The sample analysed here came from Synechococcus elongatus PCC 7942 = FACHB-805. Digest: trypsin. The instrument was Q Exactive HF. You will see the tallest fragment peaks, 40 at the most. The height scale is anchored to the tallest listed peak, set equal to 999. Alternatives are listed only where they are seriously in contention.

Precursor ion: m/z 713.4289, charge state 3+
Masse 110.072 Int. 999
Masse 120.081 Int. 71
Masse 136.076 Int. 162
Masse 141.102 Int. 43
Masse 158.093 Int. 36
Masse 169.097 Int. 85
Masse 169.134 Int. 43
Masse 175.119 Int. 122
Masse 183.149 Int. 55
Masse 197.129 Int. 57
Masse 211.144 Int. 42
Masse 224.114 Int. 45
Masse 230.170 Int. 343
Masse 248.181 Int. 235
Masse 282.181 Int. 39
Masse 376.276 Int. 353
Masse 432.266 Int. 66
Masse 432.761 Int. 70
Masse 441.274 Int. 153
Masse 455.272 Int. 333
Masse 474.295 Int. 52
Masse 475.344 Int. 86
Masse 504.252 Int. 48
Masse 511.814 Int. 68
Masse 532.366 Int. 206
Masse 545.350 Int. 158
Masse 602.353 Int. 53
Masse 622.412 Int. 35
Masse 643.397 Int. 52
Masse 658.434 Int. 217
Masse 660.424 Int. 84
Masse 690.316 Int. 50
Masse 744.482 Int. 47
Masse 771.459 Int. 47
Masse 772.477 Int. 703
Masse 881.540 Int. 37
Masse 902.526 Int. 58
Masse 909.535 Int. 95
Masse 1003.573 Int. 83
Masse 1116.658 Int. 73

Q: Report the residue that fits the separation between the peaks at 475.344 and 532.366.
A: gap=57.022; residue=glycine (G); residue mass=57.021

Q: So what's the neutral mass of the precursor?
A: A neutral mass of 2137.265 Da follows from (m/z − 1.00728) × 3.

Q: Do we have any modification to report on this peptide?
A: Yes, list a TMT 6/10/11-plex tag on the N-terminus and a TMT 6/10/11-plex tag on K15.

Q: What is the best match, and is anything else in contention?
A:
#1 (+229.16)-TTLLNHILTNQQGVK(+229.16) (confidence 0.99)

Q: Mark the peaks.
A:
110.072,imm(H)
772.477,b5
376.276,y1
230.170,intact tag
455.272,b6++
658.434,b4
532.366,y3
545.350,b3
909.535,b6
475.344,y2
660.424,y4
1003.573,y7
1116.658,y8
511.814,b7++
432.266,b2
902.526,y6
643.397,y4-NH3
744.482,a5
771.459,y5-NH3
881.540,a6